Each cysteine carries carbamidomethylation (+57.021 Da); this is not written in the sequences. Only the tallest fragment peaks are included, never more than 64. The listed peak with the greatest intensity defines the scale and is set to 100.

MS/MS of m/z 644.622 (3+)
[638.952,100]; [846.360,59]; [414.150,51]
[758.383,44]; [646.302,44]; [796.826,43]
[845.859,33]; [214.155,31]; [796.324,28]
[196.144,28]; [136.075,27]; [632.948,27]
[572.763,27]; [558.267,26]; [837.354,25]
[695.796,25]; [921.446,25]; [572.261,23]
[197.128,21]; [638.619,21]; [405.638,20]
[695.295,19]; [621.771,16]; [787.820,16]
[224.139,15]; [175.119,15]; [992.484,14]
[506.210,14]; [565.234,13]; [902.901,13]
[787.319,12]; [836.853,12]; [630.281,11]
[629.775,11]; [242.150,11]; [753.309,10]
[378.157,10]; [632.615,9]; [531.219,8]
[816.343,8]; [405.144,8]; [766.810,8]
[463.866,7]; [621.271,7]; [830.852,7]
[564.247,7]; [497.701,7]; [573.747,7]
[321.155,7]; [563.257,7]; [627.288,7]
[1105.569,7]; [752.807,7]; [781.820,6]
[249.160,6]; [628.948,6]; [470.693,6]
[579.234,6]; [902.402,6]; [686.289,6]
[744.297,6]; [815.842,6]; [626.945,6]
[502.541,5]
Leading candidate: QLVSDMDLAYLSGYYR and a calcium ion in place of two protons (+37.947 Da), position not fixed by the fragments
Match probability: 0.90
Ions assigned: 136.075 imm Y | 175.119 y1 | 214.155 a2 | 224.139 b2-H2O | 242.150 b2 | 321.155 y2-NH3 | 531.219 y13(3+) | 558.267 y4 | 627.288 y5-H2O | 629.775 y10(2+) | 630.281 y10(2+) M+1 | 638.619 precursor-H2O(3+) | 638.952 precursor-NH3(3+) | 686.289 y11-H2O(2+) | 695.295 y11(2+) | 695.796 y11(2+) M+1 | 744.297 y12-NH3(2+) | 752.807 y12(2+) | 753.309 y12(2+) M+1 | 758.383 y6 | 787.319 y13-H2O(2+) | 787.820 y13-H2O(2+) M+1 | 796.324 y13(2+) | 796.826 y13(2+) M+1 | 836.853 y14-H2O(2+) | 837.354 y14-NH3(2+) | 845.859 y14(2+) | 846.360 y14(2+) M+1 | 902.402 y15(2+) | 921.446 y7 | 992.484 y8 | 1105.569 y9

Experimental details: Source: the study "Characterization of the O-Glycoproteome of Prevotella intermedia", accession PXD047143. Organism(s): Prevotella intermedia ATCC 25611 = DSM 20706. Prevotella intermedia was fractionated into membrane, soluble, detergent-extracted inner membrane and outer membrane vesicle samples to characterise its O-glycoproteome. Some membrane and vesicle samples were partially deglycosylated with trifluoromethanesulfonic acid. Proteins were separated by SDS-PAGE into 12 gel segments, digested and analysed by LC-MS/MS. Sample conditions: strain: ATCC 25611. Digestion of the proteins employed trypsin. Note that the instrument was Orbitrap Fusion Lumos.